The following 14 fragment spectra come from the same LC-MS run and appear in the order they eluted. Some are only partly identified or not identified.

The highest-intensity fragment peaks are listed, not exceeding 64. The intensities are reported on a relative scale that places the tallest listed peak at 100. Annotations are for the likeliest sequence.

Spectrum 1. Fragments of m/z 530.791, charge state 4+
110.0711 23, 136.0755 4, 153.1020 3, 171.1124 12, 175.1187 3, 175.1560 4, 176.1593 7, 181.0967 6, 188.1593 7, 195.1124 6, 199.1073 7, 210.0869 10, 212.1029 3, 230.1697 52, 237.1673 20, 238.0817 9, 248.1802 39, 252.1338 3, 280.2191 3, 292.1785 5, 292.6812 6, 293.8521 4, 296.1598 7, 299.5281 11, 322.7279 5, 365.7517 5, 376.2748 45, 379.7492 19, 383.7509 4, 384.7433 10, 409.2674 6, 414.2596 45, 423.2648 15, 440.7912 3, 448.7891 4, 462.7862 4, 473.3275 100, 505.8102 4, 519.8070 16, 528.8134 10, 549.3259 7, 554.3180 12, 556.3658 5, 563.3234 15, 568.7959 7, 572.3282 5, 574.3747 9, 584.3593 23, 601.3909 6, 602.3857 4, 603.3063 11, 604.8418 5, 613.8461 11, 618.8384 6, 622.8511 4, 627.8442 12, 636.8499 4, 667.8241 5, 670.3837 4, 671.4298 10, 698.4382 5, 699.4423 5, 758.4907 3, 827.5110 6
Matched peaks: 376.2748 y1 +K[TMT6plex], 473.3275 y2 +P, 237.1673 y2^2+, 574.3747 y3 +T, 671.4298 y4 +P, 384.7433 y5^2+ +P, 322.7279 b2^2+ +[TMT6plex]-K[TMT6plex]G, 758.4907 b3 +N, 379.7492 b3^2+, 568.7959 b6^2+ +S[Phospho]PN, 556.3658 y3-18, 827.5110 b4-98, 414.2596 b4-98^2+, 462.7862 b5-98^2+, 519.8070 b6-98^2+, 563.3234 b7-98^2+, 603.3063 b7-18^2+, 627.8442 b8-98^2+, 667.8241 b8-18^2+, 171.1124 PT-28 internal, 181.0967 PT-18 internal, 195.1124 PP internal, 199.1073 PT internal, 212.1029 PN internal, 296.1598 PPT internal, 230.1697 tag ion
Candidates, best first:
1. [TMT6plex]-K[TMT6plex]GNS[Phospho]PNSEPPTPK[TMT6plex] [0.99]
Theoretical neutral mass: 2119.1283 Da
Matched intensity: 60%
Backbone bonds with an ion: 8 of 12

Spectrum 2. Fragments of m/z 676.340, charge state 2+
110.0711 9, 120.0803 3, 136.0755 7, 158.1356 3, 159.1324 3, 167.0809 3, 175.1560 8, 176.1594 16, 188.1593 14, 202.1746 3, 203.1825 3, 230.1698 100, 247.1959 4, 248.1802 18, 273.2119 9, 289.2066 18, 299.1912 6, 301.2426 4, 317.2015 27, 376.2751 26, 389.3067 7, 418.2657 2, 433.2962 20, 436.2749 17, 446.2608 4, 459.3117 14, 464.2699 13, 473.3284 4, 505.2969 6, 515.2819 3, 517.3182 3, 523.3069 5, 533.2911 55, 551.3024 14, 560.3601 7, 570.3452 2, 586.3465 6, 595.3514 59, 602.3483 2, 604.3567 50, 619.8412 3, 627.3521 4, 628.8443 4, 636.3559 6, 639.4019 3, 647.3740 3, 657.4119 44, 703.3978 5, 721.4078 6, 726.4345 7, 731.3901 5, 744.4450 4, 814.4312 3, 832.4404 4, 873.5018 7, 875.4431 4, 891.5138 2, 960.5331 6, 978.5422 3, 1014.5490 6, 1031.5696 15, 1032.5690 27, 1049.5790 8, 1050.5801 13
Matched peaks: 376.2751 y1 +K[TMT6plex], 523.3069 y2 +M[Oxidation], 721.4078 y4 +PT, 317.2015 b1 +[TMT6plex]-S, 464.2699 b2 +F, 459.3117 y2-64, 505.2969 y2-18, 560.3601 y3-64, 657.4119 y4-64, 703.3978 y4-18, 446.2608 b2-18, 533.2911 b3-98, 731.3901 b5-98, 289.2066 a1, 436.2749 a2, 627.3521 precursor-98^2+, 120.0803 immonium F, 230.1698 tag ion
Candidates, best first:
1. [TMT6plex]-SFS[Phospho]PTM[Oxidation]K[TMT6plex] [0.90]
2. [TMT6plex]-SFSPT[Phospho]M[Oxidation]K[TMT6plex] [0.05]
The fragments leave the site open.
Theoretical neutral mass: 1350.6660 Da
Matched intensity: 47%
Backbone bonds with an ion: 5 of 6

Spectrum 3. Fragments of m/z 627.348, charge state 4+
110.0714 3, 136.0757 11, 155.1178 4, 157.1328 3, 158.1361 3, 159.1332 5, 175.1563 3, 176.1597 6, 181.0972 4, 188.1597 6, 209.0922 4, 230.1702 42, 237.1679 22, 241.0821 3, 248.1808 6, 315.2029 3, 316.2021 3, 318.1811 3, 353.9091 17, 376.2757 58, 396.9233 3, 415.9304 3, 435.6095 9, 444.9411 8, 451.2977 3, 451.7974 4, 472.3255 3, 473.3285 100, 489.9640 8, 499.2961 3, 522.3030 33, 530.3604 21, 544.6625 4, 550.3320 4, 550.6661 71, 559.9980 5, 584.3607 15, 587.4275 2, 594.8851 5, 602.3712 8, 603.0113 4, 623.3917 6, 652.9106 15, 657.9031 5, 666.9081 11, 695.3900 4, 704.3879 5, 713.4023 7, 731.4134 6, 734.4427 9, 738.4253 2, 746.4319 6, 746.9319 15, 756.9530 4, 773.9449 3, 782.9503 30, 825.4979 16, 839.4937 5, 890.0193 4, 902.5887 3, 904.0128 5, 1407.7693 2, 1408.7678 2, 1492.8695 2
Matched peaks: 376.2757 y1 +K[TMT6plex], 473.3285 y2 +P, 237.1679 y2^2+, 602.3712 y3 +E, 731.4134 y4 +E, 587.4275 b1 +[TMT6plex]-K[TMT6plex], 530.3604 b3^2+ +K[TMT6plex]D, 353.9091 b3^3+, 594.8851 b4^2+ +E, 396.9233 b4^3+, 623.3917 b5^2+ +G, 415.9304 b5^3+, 666.9081 b6^2+ +S, 444.9411 b6^3+, 499.2961 b7^3+ +Y, 584.3607 y3-18, 713.4023 y4-18, 657.9031 b6-18^2+, 782.9503 b8-98^2+, 839.4937 b9-98^2+, 904.0128 b10-98^2+, 136.0757 immonium Y, 230.1702 tag ion
Candidates, best first:
1. [TMT6plex]-K[TMT6plex]K[TMT6plex]DEGSYS[Phospho]LEEPK[TMT6plex] [0.50]
2. [TMT6plex]-K[TMT6plex]K[TMT6plex]DEGS[Phospho]YSLEEPK[TMT6plex] [0.45]
The fragments leave the site open.

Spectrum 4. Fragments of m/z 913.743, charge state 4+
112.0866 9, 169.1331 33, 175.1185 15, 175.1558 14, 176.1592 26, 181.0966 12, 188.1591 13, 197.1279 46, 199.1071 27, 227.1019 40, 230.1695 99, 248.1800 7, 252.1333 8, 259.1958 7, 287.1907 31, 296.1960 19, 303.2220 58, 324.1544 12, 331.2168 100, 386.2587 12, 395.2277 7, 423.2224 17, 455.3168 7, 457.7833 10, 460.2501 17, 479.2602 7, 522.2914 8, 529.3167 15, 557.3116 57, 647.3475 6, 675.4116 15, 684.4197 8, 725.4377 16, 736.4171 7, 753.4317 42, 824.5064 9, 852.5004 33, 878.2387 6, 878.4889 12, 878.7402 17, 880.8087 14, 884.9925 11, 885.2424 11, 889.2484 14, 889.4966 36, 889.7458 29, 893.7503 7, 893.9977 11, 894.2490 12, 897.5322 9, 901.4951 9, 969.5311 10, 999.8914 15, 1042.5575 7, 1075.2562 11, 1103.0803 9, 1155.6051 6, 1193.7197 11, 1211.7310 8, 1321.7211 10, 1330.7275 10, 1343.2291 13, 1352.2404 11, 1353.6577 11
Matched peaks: 175.1185 y1 +R, 460.2501 y4 +PTS, 457.7833 y6^2+ +PK[TMT6plex], 331.2168 b1 +[TMT6plex]-T, 557.3116 b3 +PE, 753.4317 b5 +PV, 852.5004 b6 +V, 1103.0803 b19^2+, 897.5322 y6-17, 1193.7197 y9-98, 675.4116 y10-98^2+, 969.5311 y16-98^2+, 303.2220 a1, 529.3167 a3, 725.4377 a5, 824.5064 a6, 889.2484 precursor-98^4+, 296.1960 PVV internal, 324.1544 PEP internal, 423.2224 PEPV internal, 522.2914 PEPVV internal, 112.0866 immonium R-17, 230.1695 tag ion, 889.4966 precursor-98^4+ isotope, 889.7458 precursor-98^4+ 2nd isotope
Candidates, best first:
1. [TMT6plex]-TPEPVVPTAPELRPSTSTDRPVT[Phospho]PK[TMT6plex]PTSR [0.55]
2. [TMT6plex]-TPEPVVPTAPELRPS[Phospho]TSTDRPVTPK[TMT6plex]PTSR [0.10]
3. [TMT6plex]-TPEPVVPTAPELRPSTS[Phospho]TDRPVTPK[TMT6plex]PTSR [0.10]
4. [TMT6plex]-TPEPVVPTAPELRPST[Phospho]STDRPVTPK[TMT6plex]PTSR [0.05]
5. something unlisted [0.20]
The fragments leave the site open.

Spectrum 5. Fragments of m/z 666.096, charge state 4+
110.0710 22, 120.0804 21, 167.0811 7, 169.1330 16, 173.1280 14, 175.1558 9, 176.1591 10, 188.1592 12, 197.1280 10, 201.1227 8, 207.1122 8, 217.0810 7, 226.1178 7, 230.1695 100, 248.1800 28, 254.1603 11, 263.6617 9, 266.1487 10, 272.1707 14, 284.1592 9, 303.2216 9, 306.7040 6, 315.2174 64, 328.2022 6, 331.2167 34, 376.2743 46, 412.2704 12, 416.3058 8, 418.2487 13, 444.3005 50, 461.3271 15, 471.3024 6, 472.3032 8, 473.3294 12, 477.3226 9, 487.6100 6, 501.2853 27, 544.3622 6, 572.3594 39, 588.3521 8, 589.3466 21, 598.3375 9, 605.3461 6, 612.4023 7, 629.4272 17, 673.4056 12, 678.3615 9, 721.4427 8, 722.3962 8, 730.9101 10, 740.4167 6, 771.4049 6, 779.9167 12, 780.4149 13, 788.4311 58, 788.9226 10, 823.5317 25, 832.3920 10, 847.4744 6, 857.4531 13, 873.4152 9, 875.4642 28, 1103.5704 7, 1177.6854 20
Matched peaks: 376.2743 y1 +K[TMT6plex], 629.4272 y3 +PR, 315.2174 y3^2+, 331.2167 b1 +[TMT6plex]-T, 444.3005 b2 +L, 572.3594 b3 +Q, 673.4056 b4 +T, 788.4311 b5 +D, 875.4642 b6 +S, 1103.5704 b8 +ID, 612.4023 y3-17, 306.7040 y3-17^2+, 730.9101 y10-98^2+, 771.4049 b5-17, 857.4531 b6-18, 303.2216 a1, 416.3058 a2, 544.3622 a3, 847.4744 a6, 173.1280 SI-28 internal, 201.1227 SI internal, 217.0810 TD internal, 254.1603 PR internal, 120.0804 immonium F, 230.1695 tag ion
Candidates, best first:
1. [TMT6plex]-TLQTDSIDSFETQRT[Phospho]PRK[TMT6plex] [0.90]
2. [TMT6plex]-TLQTDSIDSFET[Phospho]QRTPRK[TMT6plex] [0.05]
The fragments leave the site open.
Theoretical neutral mass: 2660.3577 Da
Matched intensity: 56%
Backbone bonds with an ion: 9 of 17

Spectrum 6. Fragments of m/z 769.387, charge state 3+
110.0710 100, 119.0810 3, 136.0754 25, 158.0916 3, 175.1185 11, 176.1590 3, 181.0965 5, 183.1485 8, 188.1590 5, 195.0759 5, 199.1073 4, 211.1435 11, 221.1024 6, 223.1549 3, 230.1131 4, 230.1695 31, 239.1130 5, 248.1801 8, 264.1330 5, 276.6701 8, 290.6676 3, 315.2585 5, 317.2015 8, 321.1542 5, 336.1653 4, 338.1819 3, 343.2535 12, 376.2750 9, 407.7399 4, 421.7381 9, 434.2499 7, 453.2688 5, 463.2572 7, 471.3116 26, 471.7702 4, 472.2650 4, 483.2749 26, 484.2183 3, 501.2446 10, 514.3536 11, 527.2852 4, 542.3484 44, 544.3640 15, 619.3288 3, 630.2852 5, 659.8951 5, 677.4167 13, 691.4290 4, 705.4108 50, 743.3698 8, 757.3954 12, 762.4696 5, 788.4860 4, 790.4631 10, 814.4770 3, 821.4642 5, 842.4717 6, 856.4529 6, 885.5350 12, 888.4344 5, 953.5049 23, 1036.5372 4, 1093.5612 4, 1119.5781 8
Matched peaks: 175.1185 y1 +R, 338.1819 y2 +Y, 501.2446 y3 +Y, 630.2852 y4 +E, 743.3698 y5 +I, 856.4529 y6 +L, 953.5049 y7 +P, 343.2535 b1 +[TMT6plex]-L, 471.3116 b2 +Q, 542.3484 b3 +A, 705.4108 b4 +Y, 842.4717 b5 +H, 421.7381 b5^2+, 472.2650 b6^2+ +T, 158.0916 y1-17, 321.1542 y2-17, 484.2183 y3-17, 1036.5372 y8-98, 463.2572 b6-18^2+, 527.2852 b7-18^2+, 315.2585 a1, 514.3536 a3, 677.4167 a4, 814.4770 a5, 183.1485 PL-28 internal, 211.1435 PL internal, 221.1024 HT-18 internal, 230.1131 TQ internal, 239.1130 HT internal, 453.2688 PLIE internal, 110.0710 immonium H, 136.0754 immonium Y, 230.1695 tag ion
Candidates, best first:
1. [TMT6plex]-LQAYHTQTT[Phospho]PLIEYYR [0.65]
2. [TMT6plex]-LQAYHT[Phospho]QTTPLIEYYR [0.30]
The fragments leave the site open.

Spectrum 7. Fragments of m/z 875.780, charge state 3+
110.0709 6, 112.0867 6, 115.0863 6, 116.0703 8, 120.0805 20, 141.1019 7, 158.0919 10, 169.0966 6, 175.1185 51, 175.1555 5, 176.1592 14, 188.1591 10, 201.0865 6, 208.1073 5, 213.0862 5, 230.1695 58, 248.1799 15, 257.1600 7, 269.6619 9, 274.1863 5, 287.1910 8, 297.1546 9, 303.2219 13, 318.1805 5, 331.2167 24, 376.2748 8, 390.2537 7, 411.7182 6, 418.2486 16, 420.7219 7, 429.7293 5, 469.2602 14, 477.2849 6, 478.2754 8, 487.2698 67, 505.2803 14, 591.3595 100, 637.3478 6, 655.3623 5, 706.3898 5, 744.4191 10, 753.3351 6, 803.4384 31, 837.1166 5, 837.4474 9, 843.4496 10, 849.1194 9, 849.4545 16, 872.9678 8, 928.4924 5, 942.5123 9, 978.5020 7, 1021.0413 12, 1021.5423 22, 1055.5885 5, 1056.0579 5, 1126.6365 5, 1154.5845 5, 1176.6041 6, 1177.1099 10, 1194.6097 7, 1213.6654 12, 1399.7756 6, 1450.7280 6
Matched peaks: 175.1185 y1 +R, 274.1863 y2 +V, 478.2754 y4 +GF, 591.3595 y5 +L, 706.3898 y6 +D, 803.4384 y7 +P, 744.4191 y14^2+, 872.9678 y17^2+ +GAE, 1021.0413 y20^2+ +PAQ, 331.2167 b1 +[TMT6plex]-T, 418.2486 b2 +S, 753.3351 b5 +S[Phospho]PA, 158.0919 y1-17, 257.1600 y2-17, 942.5123 y8-17, 1055.5885 y9-17, 1126.6365 y10-17, 1213.6654 y11-17, 1399.7756 y13-17, 928.4924 y18-17^2+, 487.2698 b3-98, 655.3623 b5-98, 1177.1099 b22-98^2+, 303.2219 a1, 390.2537 a2, 141.1019 PA-28 internal, 169.0966 PA internal, 201.0865 AE internal, 213.0862 PD internal, 297.1546 PAQ internal, 318.1805 LGF internal, 112.0867 immonium R-17, 120.0805 immonium F, 230.1695 tag ion, 1021.5423 y20^2+ isotope
Candidates, best first:
1. [TMT6plex]-TSS[Phospho]PAQGAEASVSALRPDLGFVR [0.99]
Theoretical neutral mass: 2624.3162 Da
Matched intensity: 71%
Backbone bonds with an ion: 12 of 22

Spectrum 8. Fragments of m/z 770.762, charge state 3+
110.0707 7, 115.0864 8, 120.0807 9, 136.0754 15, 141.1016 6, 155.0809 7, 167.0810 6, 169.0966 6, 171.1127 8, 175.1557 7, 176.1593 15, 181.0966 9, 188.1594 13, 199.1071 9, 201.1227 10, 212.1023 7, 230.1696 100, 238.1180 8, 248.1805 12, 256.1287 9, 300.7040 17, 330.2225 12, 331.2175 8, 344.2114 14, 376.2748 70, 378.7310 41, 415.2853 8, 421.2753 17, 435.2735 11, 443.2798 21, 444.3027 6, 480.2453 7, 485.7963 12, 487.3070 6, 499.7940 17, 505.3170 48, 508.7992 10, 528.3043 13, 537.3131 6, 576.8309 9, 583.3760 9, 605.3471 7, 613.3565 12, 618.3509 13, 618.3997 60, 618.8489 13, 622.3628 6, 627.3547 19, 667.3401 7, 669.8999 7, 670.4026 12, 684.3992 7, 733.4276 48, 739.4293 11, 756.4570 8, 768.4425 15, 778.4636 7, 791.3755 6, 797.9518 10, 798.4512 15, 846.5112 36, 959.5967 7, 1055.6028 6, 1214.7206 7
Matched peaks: 376.2748 y1 +K[TMT6plex], 505.3170 y2 +E, 618.3997 y3 +I, 733.4276 y4 +D, 846.5112 y5 +L, 959.5967 y6 +I, 1214.7206 y9 +GPT, 331.2175 b1 +[TMT6plex]-T, 444.3027 b2 +L, 300.7040 b3^2+ +R, 487.3070 y2-18, 583.3760 b3-17, 670.4026 b4-17, 756.4570 b5-98, 378.7310 b5-98^2+, 435.2735 b6-98^2+, 499.7940 b7-98^2+, 1055.6028 b8-98, 528.3043 b8-98^2+, 576.8309 b9-98^2+, 627.3547 b10-98^2+, 667.3401 b10-18^2+, 797.9518 b13-98^2+, 155.0809 GP internal, 171.1127 PT-28 internal, 181.0966 PT-18 internal, 199.1071 PT internal, 238.1180 GPT-18 internal, 256.1287 GPT internal, 230.1696 tag ion, 798.4512 b13-98^2+ isotope
Candidates, best first:
1. [TMT6plex]-TLRSS[Phospho]LEGPTILDIEK[TMT6plex] [0.85]
2. [TMT6plex]-TLRS[Phospho]SLEGPTILDIEK[TMT6plex] [0.10]
The fragments leave the site open.
Theoretical neutral mass: 2309.2649 Da
Matched intensity: 66%
Backbone bonds with an ion: 10 of 15

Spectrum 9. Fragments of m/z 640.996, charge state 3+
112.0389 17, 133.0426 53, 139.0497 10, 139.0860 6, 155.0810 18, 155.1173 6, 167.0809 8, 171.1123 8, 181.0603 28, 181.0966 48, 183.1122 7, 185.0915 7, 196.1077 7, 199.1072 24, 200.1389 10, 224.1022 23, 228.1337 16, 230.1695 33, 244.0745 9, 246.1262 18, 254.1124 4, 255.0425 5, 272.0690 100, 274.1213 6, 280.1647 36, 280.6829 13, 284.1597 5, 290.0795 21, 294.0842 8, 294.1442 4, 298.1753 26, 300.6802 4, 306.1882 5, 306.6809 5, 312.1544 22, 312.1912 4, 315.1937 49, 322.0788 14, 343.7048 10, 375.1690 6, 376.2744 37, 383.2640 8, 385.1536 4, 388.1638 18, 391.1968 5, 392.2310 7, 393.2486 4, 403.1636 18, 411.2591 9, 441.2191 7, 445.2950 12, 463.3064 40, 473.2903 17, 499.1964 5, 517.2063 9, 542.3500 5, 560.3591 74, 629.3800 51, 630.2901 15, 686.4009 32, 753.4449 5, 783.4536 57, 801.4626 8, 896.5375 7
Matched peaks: 376.2744 y1 +K[TMT6plex], 463.3064 y2 +S, 560.3591 y3 +P, 280.6829 y3^2+, 441.2191 y6^2+ +PGS[Phospho], 290.0795 b2 +[Acetyl]-SC[Carbamidomethyl], 403.1636 b3 +I, 517.2063 b4 +N, 630.2901 b5 +L, 445.2950 y2-18, 542.3500 y3-18, 629.3800 y4-98, 315.1937 y4-98^2+, 686.4009 y5-98, 343.7048 y5-98^2+, 783.4536 y6-98, 392.2310 y6-98^2+, 896.5375 y7-98, 272.0690 b2-18, 385.1536 b3-18, 499.1964 b4-18, 375.1690 a3, 155.0810 PG internal, 167.0809 PS-18 internal, 171.1123 PT-28 internal, 181.0966 PT-18 internal, 185.0915 PS internal, 199.1072 PT internal, 200.1389 IN-28 internal, 228.1337 IN internal, 246.1262 C[Carbamidomethyl]I-28 internal, 274.1213 C[Carbamidomethyl]I internal, 280.1647 PTV-18 internal, 298.1753 PTV internal, 312.1912 LPT internal, 322.0788 PGS[Phospho] internal, 388.1638 C[Carbamidomethyl]IN internal, 411.2591 LPTV internal, 133.0426 immonium C(cam), 230.1695 tag ion
Candidates, best first:
1. [Acetyl]-SC[Carbamidomethyl]INLPTVLPGS[Phospho]PSK[TMT6plex] [0.99]
Theoretical neutral mass: 1919.9631 Da
Matched intensity: 81%
Backbone bonds with an ion: 8 of 14

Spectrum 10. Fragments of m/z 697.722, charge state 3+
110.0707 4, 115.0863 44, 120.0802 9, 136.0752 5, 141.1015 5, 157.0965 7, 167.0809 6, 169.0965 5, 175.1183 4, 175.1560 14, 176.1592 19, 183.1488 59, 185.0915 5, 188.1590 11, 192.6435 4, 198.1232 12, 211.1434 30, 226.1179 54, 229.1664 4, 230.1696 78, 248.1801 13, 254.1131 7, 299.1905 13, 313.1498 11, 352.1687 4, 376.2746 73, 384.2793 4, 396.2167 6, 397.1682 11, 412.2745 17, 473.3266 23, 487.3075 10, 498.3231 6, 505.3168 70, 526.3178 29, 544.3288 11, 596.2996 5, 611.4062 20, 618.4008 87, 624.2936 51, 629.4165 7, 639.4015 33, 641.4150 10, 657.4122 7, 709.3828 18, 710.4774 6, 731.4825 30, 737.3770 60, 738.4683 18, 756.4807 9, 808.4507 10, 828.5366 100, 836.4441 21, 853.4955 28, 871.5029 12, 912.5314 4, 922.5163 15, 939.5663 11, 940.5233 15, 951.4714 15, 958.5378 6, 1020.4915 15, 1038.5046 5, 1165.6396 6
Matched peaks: 376.2746 y1 +K[TMT6plex], 505.3168 y2 +E, 618.4008 y3 +L, 731.4825 y4 +L, 828.5366 y5 +P, 397.1682 b1 +[TMT6plex]-S[Phospho], 624.2936 b3 +LN, 737.3770 b4 +L, 836.4441 b5 +V, 951.4714 b6 +D, 1038.5046 b7 +S, 487.3075 y2-18, 939.5663 y6-17, 412.2745 b2-98, 526.3178 b3-98, 639.4015 b4-98, 738.4683 b5-98, 853.4955 b6-98, 940.5233 b7-98, 1020.4915 b7-18, 1165.6396 b9-98, 596.2996 a3, 709.3828 a4, 808.4507 a5, 157.0965 SP-28 internal, 167.0809 SP-18 internal, 183.1488 PL-28 internal, 185.0915 SP internal, 198.1232 PQ-28 internal, 211.1434 PL internal, 226.1179 PQ internal, 313.1498 SPQ internal, 230.1696 tag ion
Candidates, best first:
1. [TMT6plex]-S[Phospho]LNLVDSPQPLLEK[TMT6plex] [0.99]
Theoretical neutral mass: 2090.1430 Da
Matched intensity: 76%
Backbone bonds with an ion: 11 of 13

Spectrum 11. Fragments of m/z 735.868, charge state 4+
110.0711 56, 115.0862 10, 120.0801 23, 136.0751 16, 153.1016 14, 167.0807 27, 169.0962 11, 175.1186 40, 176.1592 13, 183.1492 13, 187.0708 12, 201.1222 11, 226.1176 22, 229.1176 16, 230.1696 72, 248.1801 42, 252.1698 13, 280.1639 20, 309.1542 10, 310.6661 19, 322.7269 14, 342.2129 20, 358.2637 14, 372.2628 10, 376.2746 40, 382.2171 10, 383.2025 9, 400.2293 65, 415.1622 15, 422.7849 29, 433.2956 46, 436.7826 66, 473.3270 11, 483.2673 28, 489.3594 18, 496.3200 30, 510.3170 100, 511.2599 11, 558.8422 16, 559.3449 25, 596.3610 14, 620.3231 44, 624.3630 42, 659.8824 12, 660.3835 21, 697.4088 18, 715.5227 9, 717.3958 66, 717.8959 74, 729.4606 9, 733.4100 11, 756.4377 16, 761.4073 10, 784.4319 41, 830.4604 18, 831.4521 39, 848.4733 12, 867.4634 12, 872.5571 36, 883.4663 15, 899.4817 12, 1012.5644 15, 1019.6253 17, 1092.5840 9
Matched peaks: 175.1186 y1 +R, 400.2293 y3 +PQ, 322.7269 b2^2+ +[TMT6plex]-K[TMT6plex]G, 372.2628 b3^2+ +V, 872.5571 b4 +E, 436.7826 b4^2+, 1019.6253 b5 +F, 510.3170 b5^2+, 558.8422 b6^2+ +P, 624.3630 b7^2+ +M, 659.8824 b8^2+ +A, 717.3958 b9^2+ +D, 831.4521 b11^2+ +LD, 382.2171 y3-18, 383.2025 y3-17, 483.2673 y4-98, 620.3231 y5-98, 310.6661 y5-98^2+, 733.4100 y6-98, 830.4604 y7-98, 715.5227 a3, 187.0708 AD internal, 201.1222 VE-28 internal, 226.1176 PQ internal, 229.1176 VE internal, 415.1622 PMAD internal, 110.0711 immonium H, 120.0801 immonium F, 230.1696 tag ion, 717.8959 b9^2+ isotope
Candidates, best first:
1. [TMT6plex]-K[TMT6plex]GVEFPMADLDALS[Phospho]PIHT[Phospho]PQR [0.99]
Theoretical neutral mass: 2939.4423 Da
Matched intensity: 60%
Backbone bonds with an ion: 11 of 20

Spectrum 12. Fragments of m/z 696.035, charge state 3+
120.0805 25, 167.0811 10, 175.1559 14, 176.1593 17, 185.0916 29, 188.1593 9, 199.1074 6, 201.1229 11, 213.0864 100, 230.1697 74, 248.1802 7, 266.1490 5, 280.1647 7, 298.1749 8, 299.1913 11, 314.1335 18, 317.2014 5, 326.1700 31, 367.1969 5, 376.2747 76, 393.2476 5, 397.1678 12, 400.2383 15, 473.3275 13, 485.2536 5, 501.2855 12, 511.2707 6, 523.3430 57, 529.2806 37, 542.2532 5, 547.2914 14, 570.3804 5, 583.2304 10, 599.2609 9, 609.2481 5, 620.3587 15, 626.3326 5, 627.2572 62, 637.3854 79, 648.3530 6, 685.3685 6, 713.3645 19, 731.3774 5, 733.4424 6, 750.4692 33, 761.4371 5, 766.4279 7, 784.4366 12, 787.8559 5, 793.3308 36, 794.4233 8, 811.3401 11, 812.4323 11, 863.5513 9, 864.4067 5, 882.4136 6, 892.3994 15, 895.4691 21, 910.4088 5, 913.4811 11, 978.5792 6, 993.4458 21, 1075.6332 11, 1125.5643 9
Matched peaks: 376.2747 y1 +K[TMT6plex], 523.3430 y2 +F, 637.3854 y3 +N, 750.4692 y4 +L, 863.5513 y5 +L, 978.5792 y6 +D, 1075.6332 y7 +P, 397.1678 b1 +[TMT6plex]-S[Phospho], 627.2572 b3 +TE, 811.3401 b5 +PS, 910.4088 b6 +V, 620.3587 y3-17, 733.4424 y4-17, 400.2383 b2-98, 529.2806 b3-98, 609.2481 b3-18, 626.3326 b4-98, 713.3645 b5-98, 793.3308 b5-18, 812.4323 b6-98, 892.3994 b6-18, 913.4811 b7-98, 993.4458 b7-18, 1125.5643 b9-98, 599.2609 a3, 882.4136 a6, 167.0811 PS-18 internal, 185.0916 PS internal, 199.1074 TP internal, 201.1229 VT internal, 213.0864 PD internal, 280.1647 VTP-18 internal, 298.1749 VTP internal, 314.1335 EPS internal, 326.1700 PDL internal, 120.0805 immonium F, 230.1697 tag ion
Candidates, best first:
1. [TMT6plex]-S[Phospho]TEPSVTPDLLNFK[TMT6plex] [0.75]
2. [TMT6plex]-ST[Phospho]EPSVTPDLLNFK[TMT6plex] [0.25]
The fragments leave the site open.

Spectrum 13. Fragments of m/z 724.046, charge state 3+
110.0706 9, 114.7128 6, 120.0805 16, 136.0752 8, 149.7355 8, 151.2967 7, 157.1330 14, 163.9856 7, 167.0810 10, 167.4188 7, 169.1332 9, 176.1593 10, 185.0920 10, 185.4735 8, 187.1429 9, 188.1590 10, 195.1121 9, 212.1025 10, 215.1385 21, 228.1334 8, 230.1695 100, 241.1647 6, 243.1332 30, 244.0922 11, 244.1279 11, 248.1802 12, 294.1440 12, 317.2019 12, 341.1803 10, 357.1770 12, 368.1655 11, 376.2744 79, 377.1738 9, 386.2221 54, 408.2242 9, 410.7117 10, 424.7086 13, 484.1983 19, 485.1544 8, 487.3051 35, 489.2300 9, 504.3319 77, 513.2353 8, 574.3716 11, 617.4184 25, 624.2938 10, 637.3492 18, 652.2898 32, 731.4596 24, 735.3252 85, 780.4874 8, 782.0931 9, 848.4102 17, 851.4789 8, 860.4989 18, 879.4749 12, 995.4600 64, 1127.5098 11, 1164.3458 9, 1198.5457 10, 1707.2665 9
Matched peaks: 376.2744 y1 +K[TMT6plex], 504.3319 y2 +Q, 617.4184 y3 +L, 731.4596 y4 +N, 860.4989 y5 +E, 317.2019 b1 +[TMT6plex]-S, 484.1983 b2 +S[Phospho], 652.2898 b4 +PA, 995.4600 b7 +TLE, 386.2221 b2-98, 735.3252 b5-18, 848.4102 b6-18, 624.2938 a4, 187.1429 TL-28 internal, 215.1385 TL internal, 228.1334 NL internal, 243.1332 LE internal, 244.0922 EN internal, 357.1770 IEN internal, 230.1695 tag ion
Candidates, best first:
1. [TMT6plex]-SS[Phospho]PATLEMAIENLQK[TMT6plex] [0.98]
Theoretical neutral mass: 2169.1158 Da
Matched intensity: 62%
Backbone bonds with an ion: 9 of 14

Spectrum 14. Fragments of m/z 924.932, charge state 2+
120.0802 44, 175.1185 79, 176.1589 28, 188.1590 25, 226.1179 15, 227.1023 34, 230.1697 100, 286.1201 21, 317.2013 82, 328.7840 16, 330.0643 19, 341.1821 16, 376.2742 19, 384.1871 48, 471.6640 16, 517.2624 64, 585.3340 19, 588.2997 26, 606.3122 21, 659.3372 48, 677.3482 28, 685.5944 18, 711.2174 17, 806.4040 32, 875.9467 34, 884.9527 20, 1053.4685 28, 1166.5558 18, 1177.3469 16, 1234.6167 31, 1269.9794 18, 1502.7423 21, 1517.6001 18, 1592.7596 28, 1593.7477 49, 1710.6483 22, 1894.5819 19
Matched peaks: 175.1185 y1 +R, 585.3340 y5, 1234.6167 y11, 317.2013 b1 +[TMT6plex]-S, 384.1871 y3-17, 517.2624 b3-98, 588.2997 b4-98, 659.3372 b5-98, 806.4040 b6-98, 1053.4685 b8-98, 1166.5558 b9-98, 875.9467 precursor-98^2+, 227.1023 PE internal, 120.0802 immonium F, 230.1697 tag ion
Candidates, best first:
1. [TMT6plex]-SMS[Phospho]AAFC[Carbamidomethyl]SLLAPER [0.95]
Theoretical neutral mass: 1847.8514 Da
Matched intensity: 59%
Backbone bonds with an ion: 4 of 13

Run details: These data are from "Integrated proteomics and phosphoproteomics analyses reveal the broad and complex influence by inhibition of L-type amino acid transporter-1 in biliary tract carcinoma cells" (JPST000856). The sample derives from Homo sapiens. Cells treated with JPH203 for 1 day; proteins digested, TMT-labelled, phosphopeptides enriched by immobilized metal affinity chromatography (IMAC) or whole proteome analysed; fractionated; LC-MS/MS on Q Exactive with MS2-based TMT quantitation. Experimental condition: strain: KKU-213; material: biliary tract cancer cells; extract: IMAC phosphopeptide enrichment. Digestion was done with trypsin. Instrument used: Q Exactive.